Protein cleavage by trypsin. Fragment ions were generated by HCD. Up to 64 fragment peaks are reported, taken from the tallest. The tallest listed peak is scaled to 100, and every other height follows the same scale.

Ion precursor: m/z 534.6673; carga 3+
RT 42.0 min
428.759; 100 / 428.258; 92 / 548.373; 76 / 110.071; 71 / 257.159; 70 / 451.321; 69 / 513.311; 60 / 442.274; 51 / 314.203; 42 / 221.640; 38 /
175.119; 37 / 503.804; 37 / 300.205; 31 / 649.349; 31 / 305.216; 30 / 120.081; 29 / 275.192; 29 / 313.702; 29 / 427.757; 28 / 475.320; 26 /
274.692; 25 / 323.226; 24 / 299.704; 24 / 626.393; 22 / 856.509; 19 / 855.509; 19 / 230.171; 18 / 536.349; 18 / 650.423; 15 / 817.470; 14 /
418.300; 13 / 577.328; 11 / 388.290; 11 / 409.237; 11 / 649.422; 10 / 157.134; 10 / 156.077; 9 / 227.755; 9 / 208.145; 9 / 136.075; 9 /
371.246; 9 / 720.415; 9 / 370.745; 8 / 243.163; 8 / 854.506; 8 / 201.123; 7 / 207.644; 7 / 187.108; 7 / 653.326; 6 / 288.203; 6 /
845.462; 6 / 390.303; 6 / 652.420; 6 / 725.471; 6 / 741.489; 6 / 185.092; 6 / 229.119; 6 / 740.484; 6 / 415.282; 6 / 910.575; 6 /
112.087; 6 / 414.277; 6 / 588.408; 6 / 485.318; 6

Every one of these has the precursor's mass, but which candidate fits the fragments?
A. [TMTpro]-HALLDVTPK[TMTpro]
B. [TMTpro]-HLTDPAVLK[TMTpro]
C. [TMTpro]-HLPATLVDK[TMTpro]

Final answer: A, [TMTpro]-HALLDVTPK[TMTpro]. Matched b and y ion counts: 12 for A, 3 for B and 4 for C.

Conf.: near certain, 99%
Peaks accounted for: 110.071 = immonium H; 201.123 = internal VT; 221.640 = b1++; 229.119 = internal LD; 257.159 = b2++; 274.692 = y2++; 305.216 = tag ion; 313.702 = b3++; 414.277 = a1; 427.757 = b5++; 442.274 = b1; 451.321 = y1; 485.318 = a2; 513.311 = b2; 548.373 = y2; 626.393 = b3; 649.422 = y3; 854.506 = b5